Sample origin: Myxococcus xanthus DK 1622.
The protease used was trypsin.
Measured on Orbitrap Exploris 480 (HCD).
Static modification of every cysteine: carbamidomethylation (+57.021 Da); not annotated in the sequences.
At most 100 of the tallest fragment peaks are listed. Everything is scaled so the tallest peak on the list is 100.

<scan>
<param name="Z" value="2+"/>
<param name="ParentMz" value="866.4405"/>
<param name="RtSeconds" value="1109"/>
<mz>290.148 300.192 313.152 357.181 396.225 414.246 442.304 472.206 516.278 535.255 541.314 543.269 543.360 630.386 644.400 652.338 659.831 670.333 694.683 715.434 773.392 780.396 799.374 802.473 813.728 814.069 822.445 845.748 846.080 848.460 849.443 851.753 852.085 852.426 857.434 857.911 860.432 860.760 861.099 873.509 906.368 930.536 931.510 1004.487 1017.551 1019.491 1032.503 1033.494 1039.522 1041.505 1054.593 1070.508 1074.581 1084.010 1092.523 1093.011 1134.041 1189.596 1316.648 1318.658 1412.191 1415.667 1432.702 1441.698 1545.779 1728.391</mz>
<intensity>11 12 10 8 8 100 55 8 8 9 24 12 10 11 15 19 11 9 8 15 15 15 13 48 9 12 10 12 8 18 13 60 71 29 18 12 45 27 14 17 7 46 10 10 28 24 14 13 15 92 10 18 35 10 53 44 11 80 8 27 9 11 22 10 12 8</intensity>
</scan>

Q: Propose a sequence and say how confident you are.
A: SVLNEDGSGASATTPVVK
Assignment confidence: 99%

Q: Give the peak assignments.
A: 1189.596 -> y13+; 442.304 -> y4+; 802.473 -> y8+; 930.536 -> y10+; 1074.581 -> y12+; 1017.551 -> y11+; 1318.658 -> y14+; 1432.702 -> y15+; 857.434 -> precursor-H2O++; 873.509 -> y9+; 644.400 -> y6+; 773.392 -> y16++; 715.434 -> y7+; 1545.779 -> y16+; 300.192 -> b3+; 857.911 -> precursor-NH3++; 543.269 -> b5+; 1415.667 -> y15-NH3+; 659.831 -> y14++; 543.360 -> y5+; 396.225 -> b4-H2O+; 357.181 -> internal LNE; 472.206 -> internal LNED

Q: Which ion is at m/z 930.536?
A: At m/z 930.536 the ion is y10+, which denotes the last 10 residues (GASATTPVVK), charge 1+.

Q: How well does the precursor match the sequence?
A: The error is -1.3 ppm relative to the theoretical m/z of 866.4416.

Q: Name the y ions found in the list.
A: y4, y5, y6, y7, y8, y9, y10, y11, y12, y13, y14, y15 and y16.